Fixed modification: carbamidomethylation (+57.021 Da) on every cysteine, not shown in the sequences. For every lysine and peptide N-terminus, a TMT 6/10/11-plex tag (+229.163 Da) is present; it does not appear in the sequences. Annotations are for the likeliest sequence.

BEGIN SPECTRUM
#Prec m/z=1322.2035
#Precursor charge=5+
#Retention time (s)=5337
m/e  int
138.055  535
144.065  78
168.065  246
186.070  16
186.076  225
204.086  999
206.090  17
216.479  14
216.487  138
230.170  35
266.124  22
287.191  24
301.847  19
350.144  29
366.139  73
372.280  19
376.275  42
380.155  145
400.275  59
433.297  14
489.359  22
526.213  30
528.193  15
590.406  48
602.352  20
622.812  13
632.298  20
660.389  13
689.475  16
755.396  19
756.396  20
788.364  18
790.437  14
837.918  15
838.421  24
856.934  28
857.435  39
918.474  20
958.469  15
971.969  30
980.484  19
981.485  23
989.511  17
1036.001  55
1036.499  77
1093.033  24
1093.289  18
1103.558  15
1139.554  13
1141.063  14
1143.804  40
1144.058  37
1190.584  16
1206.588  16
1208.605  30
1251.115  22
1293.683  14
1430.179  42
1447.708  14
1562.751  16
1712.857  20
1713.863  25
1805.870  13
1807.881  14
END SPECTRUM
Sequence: not identified

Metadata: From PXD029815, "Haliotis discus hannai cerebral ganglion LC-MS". In terms of species, the sample is from Haliotis discus hannai. Recorded for this sample: run type: fraction series; material: cerebral ganglion; time of day: 00:00 (group D) and 12:00 (group L) mixed in TMT set. enzyme=trypsin. Which instrument and fragmentation? LTQ FT and HCD.